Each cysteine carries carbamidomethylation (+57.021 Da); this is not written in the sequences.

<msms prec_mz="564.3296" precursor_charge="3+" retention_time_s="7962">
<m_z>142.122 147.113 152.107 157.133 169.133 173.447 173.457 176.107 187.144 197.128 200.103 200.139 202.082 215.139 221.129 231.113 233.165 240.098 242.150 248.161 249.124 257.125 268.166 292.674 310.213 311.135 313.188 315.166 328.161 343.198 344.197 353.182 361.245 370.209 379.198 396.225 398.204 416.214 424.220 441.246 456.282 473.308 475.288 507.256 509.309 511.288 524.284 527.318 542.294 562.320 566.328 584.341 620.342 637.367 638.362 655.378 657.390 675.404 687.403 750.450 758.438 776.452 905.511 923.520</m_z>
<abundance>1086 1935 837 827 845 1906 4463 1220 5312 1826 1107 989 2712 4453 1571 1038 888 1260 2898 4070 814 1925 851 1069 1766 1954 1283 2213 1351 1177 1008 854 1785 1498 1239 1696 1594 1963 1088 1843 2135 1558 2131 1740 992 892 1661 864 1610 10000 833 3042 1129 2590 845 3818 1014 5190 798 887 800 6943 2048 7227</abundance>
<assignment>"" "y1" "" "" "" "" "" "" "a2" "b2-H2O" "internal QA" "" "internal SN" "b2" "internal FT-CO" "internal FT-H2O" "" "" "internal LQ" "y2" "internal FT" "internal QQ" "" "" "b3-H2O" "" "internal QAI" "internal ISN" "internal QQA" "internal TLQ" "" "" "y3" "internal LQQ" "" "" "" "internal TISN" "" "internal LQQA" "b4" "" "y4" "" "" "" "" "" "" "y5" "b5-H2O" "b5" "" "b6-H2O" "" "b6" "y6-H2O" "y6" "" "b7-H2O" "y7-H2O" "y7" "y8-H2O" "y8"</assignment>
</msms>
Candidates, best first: {"LTLQQAIFTISNLTK": 0.99}
Modifications: none
Elemental formula: C77H131N19O23
Calculated monoisotopic mass: 1689.9665 Da
Precursor mass error: +0.3 ppm
Share of listed intensity explained: 71%
Backbone bonds with an ion: 12 of 14
Precursor neutral mass: 1689.967 Da
Order not shown by the fragments: L1-T2, L3-Q4

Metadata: The biological source of the sample is Fusobacterium nucleatum subsp. nucleatum ATCC 23726. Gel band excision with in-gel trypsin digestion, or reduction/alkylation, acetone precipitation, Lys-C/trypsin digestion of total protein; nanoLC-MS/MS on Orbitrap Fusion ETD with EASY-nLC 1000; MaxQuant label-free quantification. Conditions of this sample: strain: ATCC 23726; material: cells; genome: NZ_CP028109.1. The protein sample was treated with trypsin for digestion. The instrument in this experiment was Orbitrap Fusion; ions were fragmented by HCD.